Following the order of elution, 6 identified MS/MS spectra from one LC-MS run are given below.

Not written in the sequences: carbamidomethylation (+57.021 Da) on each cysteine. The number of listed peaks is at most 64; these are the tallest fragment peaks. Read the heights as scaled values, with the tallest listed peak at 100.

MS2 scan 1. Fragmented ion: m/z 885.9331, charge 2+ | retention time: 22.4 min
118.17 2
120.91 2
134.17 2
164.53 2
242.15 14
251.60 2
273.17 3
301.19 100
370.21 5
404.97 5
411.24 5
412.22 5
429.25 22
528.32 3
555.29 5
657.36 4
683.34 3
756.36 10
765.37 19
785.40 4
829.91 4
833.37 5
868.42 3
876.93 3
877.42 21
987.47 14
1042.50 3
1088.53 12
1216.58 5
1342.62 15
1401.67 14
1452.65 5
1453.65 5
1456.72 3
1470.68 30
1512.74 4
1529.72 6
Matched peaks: y(3) = 301.19 | b(13) = 1470.68 | y(4) = 429.25 | parent-NH3++ = 877.42 | y(14)++ = 765.37 | b(12) = 1342.62 | y(9) = 987.47 | y(13) = 1401.67 | b(2) = 242.15 | y(10) = 1088.53 | y(14)-H2O++ = 756.36 | y(14) = 1529.72 | y(11) = 1216.58 | y(4)-NH3 = 412.22 | b(3) = 370.21 | b(13)-NH3 = 1453.65 | b(5) = 555.29 | b(13)-H2O = 1452.65 | y(4)-H2O = 411.24 | y(7) = 785.40 | y(6) = 657.36 | parent-H2O++ = 876.93 | y(5) = 528.32 | b(6) = 683.34
Proposed peptide: LQQGQQTSDQEVQPGK, almost certain, 99%
Modified residues: none
Calculated mass: 1769.8544 Da
Share of listed intensity explained: 89%
Species: Homo sapiens
Order taken from the database: L1-Q2, G4-Q5, S8-D9, P14-K16

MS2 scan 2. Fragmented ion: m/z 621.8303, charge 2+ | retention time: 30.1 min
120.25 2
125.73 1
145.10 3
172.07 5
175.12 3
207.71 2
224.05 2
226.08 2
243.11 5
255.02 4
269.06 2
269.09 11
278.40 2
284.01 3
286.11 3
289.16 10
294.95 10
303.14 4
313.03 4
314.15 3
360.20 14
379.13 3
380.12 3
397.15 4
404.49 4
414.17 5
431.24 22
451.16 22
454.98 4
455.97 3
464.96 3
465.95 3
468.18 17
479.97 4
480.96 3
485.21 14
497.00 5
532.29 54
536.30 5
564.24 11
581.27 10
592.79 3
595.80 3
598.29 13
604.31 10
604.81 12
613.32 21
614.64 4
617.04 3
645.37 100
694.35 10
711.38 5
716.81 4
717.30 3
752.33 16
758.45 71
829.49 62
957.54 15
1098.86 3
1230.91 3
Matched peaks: y(6) = 645.37 | y(7) = 758.45 | y(8) = 829.49 | y(5) = 532.29 | y(4) = 431.24 | parent-NH3++ = 613.32 | b(5)-NH3 = 468.18 | y(9) = 957.54 | y(3) = 360.20 | b(5) = 485.21 | b(6) = 598.29 | b(3)-NH3 = 269.09 | b(6)-NH3 = 581.27 | b(7)-NH3 = 694.35 | y(2) = 289.16 | NQ internal = 243.11 | b(4) = 414.17 | b(2) = 172.07 | y(10)++ = 536.30 | b(7) = 711.38 | b(4)-NH3 = 397.15 | b(3) = 286.11 | NQA internal = 314.15 | y(1) = 175.12
Proposed peptide: GNNQAILTAANR, almost certain, 99%
Modified residues: none
Calculated mass: 1241.6476 Da
Share of listed intensity explained: 74%
Species: Homo sapiens
Order taken from the database: G1-N2

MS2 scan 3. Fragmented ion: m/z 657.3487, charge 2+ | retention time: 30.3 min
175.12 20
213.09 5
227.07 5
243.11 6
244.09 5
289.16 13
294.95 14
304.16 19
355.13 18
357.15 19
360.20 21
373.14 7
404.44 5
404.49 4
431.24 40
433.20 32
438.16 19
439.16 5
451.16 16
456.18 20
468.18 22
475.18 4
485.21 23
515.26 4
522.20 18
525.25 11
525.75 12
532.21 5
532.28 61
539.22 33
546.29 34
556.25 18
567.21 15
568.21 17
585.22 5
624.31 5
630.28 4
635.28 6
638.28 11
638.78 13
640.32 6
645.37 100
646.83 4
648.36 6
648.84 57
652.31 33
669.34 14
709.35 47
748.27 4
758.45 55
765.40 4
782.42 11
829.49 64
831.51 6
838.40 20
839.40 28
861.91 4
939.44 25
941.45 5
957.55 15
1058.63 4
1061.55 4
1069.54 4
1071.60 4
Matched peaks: y(6) = 645.37 | y(8) = 829.49 | y(5) = 532.28 | parent-NH3++ = 648.84 | y(7) = 758.45 | y(4) = 431.24 | b(6)-NH3 = 539.22 | b(7)-NH3 = 652.31 | b(5) = 485.21 | b(5)-NH3 = 468.18 | y(3) = 360.20 | y(1) = 175.12 | b(4) = 357.15 | b(6) = 556.25 | y(9) = 957.55 | b(7) = 669.34 | y(2) = 289.16 | b(8) = 782.42 | b(3) = 243.11 | b(8)-NH3 = 765.40 | y(5)-NH3 = 515.26 | y(10) = 1071.60
Proposed peptide: AGNNQAILTAANR, almost certain, 99%
Modified residues: none
Calculated mass: 1312.6848 Da
Share of listed intensity explained: 56%
Species: Homo sapiens
Order taken from the database: A1-N3

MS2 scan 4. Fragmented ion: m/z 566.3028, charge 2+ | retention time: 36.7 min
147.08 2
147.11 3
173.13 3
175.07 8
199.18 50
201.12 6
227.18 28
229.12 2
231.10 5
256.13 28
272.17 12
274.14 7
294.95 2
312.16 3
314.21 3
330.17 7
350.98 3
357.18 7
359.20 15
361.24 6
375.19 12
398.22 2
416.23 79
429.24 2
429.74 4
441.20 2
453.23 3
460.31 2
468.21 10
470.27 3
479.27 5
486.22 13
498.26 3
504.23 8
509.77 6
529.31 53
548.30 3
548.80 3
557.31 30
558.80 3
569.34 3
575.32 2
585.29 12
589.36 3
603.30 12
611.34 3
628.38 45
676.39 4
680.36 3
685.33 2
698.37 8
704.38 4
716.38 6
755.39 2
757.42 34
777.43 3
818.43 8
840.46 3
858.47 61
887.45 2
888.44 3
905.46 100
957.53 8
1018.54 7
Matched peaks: y(4) = 416.23 | y(8) = 858.47 | y(5) = 529.31 | y(6) = 628.38 | y(7) = 757.42 | b(3)-H2O = 256.13 | y(3) = 359.20 | b(5)-H2O = 486.22 | b(6)-H2O = 585.29 | y(2) = 272.17 | b(4) = 375.19 | b(6) = 603.30 | b(5) = 504.23 | b(7)-H2O = 698.37 | b(2) = 175.07 | y(9) = 957.53 | b(3) = 274.14 | b(4)-H2O = 357.18 | VTE internal = 330.17 | VT internal = 201.12 | b(7) = 716.38 | TE internal = 231.10 | y(9)++ = 479.27 | y(8)++ = 429.74 | y(9)-H2O++ = 470.27 | VTE-H2O internal = 312.16 | y(8)-H2O = 840.46 | VT-CO internal = 173.13 | EV internal = 229.12 | VTEV internal = 429.24 | b(8)-H2O = 755.39 | y(4)-H2O = 398.22 | a(2) = 147.08
Proposed peptide: SSVTEVLGSPR, almost certain, 99%
Modified residues: none
Calculated mass: 1130.5932 Da
Share of listed intensity explained: 61%
Species: Homo sapiens
Order taken from the database: P10-R11

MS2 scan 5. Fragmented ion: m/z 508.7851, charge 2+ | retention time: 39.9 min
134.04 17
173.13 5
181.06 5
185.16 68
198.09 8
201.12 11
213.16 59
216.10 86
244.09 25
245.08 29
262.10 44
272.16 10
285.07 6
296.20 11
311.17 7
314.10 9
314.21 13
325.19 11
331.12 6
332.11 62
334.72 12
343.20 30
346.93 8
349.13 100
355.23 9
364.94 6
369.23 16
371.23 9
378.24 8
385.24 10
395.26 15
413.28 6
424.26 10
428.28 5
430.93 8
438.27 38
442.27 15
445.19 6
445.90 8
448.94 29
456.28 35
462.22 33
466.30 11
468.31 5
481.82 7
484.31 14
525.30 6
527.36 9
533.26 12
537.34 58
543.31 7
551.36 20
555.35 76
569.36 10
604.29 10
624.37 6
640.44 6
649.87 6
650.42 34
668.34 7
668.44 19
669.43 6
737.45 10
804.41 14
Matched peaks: y(3) = 349.13 | SQ internal = 216.10 | b(6) = 555.35 | a(2) = 185.16 | y(3)-NH3 = 332.11 | b(2) = 213.16 | b(6)-H2O = 537.34 | y(2) = 262.10 | b(7)-H2O = 650.42 | y(4) = 462.22 | TVAA internal = 343.20 | y(2)-NH3 = 245.08 | y(2)-H2O = 244.09 | b(7) = 668.44 | y(1) = 134.04 | b(4)-H2O = 395.26 | b(5) = 484.31 | y(8) = 804.41 | b(3) = 314.21 | y(5) = 533.26 | b(3)-H2O = 296.20 | VT internal = 201.12 | b(5)-H2O = 466.30 | TVA internal = 272.16 | y(6) = 604.29 | b(8)-H2O = 737.45 | VTVA internal = 371.23 | VAAI internal = 355.23 | a(6) = 527.36 | SQ-H2O internal = 198.09 | b(4) = 413.28 | y(4)-NH3 = 445.19 | a(7) = 640.44 | y(3)-H2O = 331.12 | VT-CO internal = 173.13
Proposed peptide: IVTVAAISQD, almost certain, 99%
Modified residues: none
Calculated mass: 1015.5550 Da
Share of listed intensity explained: 74%
Species: Homo sapiens
Order taken from the database: I1-V2

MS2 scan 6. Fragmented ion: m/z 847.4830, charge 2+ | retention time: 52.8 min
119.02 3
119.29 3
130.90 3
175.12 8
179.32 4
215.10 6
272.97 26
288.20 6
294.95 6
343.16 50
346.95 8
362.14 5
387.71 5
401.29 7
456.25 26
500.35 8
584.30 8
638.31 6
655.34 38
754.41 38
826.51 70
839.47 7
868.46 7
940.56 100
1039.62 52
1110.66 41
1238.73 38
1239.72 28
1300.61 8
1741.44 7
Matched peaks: y(8) = 940.56 | y(7) = 826.51 | y(9) = 1039.62 | b(3) = 343.16 | y(10) = 1110.66 | b(6) = 655.34 | b(7) = 754.41 | y(11) = 1238.73 | b(4) = 456.25 | b(5) = 584.30 | y(4) = 500.35 | y(1) = 175.12 | b(8) = 868.46 | y(3) = 401.29 | y(2) = 288.20 | b(6)-NH3 = 638.31 | b(2) = 215.10
Proposed peptide: N[Deamidated]VQLQAVNPTQVLIR, almost certain, 98%
Modified residues: deamidation on N1
Calculated mass: 1692.9523 Da
Share of listed intensity explained: 82%
Species: Homo sapiens
Order taken from the database: N1-V2, P9-Q11

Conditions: The sample was taken from Homo sapiens. Which fragmentation method? HCD.